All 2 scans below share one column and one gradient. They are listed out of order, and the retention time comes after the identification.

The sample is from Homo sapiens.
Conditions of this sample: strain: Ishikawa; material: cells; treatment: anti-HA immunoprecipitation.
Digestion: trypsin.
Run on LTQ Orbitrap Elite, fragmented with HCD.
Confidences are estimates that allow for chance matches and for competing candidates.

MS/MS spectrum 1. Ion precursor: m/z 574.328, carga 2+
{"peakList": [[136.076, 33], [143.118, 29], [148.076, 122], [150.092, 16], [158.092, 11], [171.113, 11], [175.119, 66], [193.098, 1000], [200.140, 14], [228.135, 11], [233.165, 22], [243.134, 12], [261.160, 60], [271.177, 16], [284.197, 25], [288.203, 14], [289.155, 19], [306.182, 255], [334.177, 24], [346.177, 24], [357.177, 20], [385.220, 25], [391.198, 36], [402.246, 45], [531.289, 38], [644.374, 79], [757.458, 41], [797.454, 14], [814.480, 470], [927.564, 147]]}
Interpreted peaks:
175.119: y1 +R
288.203: y2 +L
402.246: y3 +N
531.289: y4 +E
644.374: y5 +L
757.458: y6 +L
814.480: y7 +G
927.564: y8 +L
334.177: b2 +[Carbamidomethyl]-YL
391.198: b3 +G
158.092: y1-NH3
271.177: y2-NH3
385.220: y3-NH3
797.454: y7-NH3
193.098: a1
306.182: a2
143.118: internal-LG-CO
171.113: internal-LG
200.140: internal-NL-CO
228.135: internal-NL
243.134: internal-LE
284.197: internal-LGL
357.177: internal-LEN
136.076: immonium Y
Proposed peptides:
#1 [Carbamidomethyl]-YLGLLENLR, very likely
RT (min): 85.7

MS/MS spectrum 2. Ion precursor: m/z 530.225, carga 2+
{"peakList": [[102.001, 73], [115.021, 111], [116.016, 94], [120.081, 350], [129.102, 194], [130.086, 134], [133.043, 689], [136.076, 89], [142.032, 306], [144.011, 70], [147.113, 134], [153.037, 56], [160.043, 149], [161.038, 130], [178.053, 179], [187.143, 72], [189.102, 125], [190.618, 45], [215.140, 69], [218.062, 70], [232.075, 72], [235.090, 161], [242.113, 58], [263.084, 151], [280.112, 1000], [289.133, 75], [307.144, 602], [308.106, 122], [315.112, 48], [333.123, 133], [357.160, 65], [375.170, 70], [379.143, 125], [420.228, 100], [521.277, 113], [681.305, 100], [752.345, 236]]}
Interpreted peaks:
147.113: y1 +K
307.144: y2 +C[Carbamidomethyl]
420.228: y3 +I
521.277: y4 +T
681.305: y5 +C[Carbamidomethyl]
752.345: y6 +A
308.106: b2 +C[Carbamidomethyl]F
379.143: b3 +A
129.102: y1-H2O
130.086: y1-NH3
289.133: y2-H2O
133.043: a1
280.112: a2
187.143: internal-TI-CO
215.140: internal-TI
232.075: internal-AC[Carbamidomethyl]
315.112: internal-AC[Carbamidomethyl]T-H2O
333.123: internal-AC[Carbamidomethyl]T
357.160: internal-C[Carbamidomethyl]TI-H2O
375.170: internal-C[Carbamidomethyl]TI
120.081: immonium F
Proposed peptides:
#1 C[Carbamidomethyl]FAC[Carbamidomethyl]TIC[Carbamidomethyl]K, near certain
RT (min): 46.9